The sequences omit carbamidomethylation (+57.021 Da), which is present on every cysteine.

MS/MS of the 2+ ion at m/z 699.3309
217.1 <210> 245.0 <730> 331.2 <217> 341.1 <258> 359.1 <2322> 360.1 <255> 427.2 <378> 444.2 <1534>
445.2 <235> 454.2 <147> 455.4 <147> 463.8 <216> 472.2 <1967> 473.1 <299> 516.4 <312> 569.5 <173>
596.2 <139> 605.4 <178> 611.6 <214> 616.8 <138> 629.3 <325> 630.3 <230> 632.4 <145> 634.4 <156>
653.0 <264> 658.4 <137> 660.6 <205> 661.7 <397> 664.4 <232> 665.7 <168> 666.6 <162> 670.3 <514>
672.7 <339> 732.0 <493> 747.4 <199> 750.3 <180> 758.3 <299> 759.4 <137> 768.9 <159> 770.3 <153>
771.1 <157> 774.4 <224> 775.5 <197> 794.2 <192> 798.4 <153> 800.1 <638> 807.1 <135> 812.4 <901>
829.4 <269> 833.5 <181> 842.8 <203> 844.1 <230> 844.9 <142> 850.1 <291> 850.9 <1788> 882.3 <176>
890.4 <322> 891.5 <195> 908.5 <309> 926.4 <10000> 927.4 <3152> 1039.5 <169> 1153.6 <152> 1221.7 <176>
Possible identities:
1) DENIPAELHTTTG 99%
Modified residues: none; Precursor mass error: +0.1 ppm; Matched intensity: 65%; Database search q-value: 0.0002; Protein's organism: Schizosaccharomyces pombe; Neutral mass: 1396.647 Da; Residues whose order the peaks leave open: D1-E2, H9-G13
What each peak is: a2 (217.1) | b2 (245.0) | a3 (331.2) | b3-18 (341.1) | b3 (359.1) | b3 iso1 (360.1) | a4 (444.2) | y9^2 (463.8) | b4 (472.2) | b4 iso1 (473.1) | y5 (516.4) | y6 (629.3) | y7 (758.3) | y7 iso1 (759.4) | y8 (829.4) | y9-18 (908.5) | y9 (926.4) | y9 iso1 (927.4)

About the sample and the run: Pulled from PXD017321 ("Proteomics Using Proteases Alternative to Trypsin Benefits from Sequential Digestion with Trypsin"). Derived from Schizosaccharomyces pombe OY26. Recorded for this sample: strain: oy26; material: whole cell lysate; extract: in-gel digest with AspN. The digest was prepared with Asp-N. Which instrument and fragmentation? LTQ Orbitrap Elite and CID. MS2 resolution: low (0.5 m/z tolerance).